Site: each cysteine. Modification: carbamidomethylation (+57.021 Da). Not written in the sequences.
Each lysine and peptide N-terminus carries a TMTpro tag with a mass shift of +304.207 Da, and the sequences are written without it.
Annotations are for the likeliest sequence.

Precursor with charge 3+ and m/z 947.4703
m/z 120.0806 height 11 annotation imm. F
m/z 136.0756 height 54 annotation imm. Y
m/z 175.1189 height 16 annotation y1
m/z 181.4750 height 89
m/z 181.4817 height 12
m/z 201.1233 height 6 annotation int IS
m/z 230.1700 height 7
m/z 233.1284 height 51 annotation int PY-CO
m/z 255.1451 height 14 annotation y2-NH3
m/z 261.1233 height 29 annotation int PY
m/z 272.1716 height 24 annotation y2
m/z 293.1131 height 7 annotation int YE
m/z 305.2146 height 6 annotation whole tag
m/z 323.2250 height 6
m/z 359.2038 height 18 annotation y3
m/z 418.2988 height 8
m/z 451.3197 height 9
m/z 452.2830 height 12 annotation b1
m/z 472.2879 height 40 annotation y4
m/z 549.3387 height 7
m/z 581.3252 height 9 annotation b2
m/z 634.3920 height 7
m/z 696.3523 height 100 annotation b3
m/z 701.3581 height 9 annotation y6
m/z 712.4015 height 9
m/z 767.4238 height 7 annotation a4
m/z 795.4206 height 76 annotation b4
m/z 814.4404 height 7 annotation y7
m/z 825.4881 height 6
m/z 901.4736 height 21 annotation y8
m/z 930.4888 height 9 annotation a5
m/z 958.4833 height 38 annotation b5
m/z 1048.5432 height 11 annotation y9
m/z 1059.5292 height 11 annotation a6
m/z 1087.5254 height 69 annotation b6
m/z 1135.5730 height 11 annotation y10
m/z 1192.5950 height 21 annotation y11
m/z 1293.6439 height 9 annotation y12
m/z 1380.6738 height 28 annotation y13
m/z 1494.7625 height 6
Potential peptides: {"FEDVYEPYISTGSFSINDLSPR": 0.99}
Modified residues: only the fixed ones
Molecular formula: C123[13C]7H191N27[15N]2O42
Theoretical neutral mass: 2839.3877 Da
Share of listed intensity explained: 82%
Backbone bonds with an ion: 18 of 21
Source protein: X-linked retinitis pigmentosa GTPase regulator (Rpgr, Q9R0X5)
Protein positions: 377-398
Taxon: Mus musculus
Precursor neutral mass: 2839.389 Da

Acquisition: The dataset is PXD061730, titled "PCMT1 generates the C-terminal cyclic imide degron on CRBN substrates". Species in the dataset: Homo sapiens and Mus musculus. Experimental condition: run type: fraction series; material: hippocampus; tmt channels: wild type and Crbn knockout mice (4 each); fraction: 10. Digestion protease: trypsin. Instrument: Orbitrap Eclipse (fragmentation by HCD).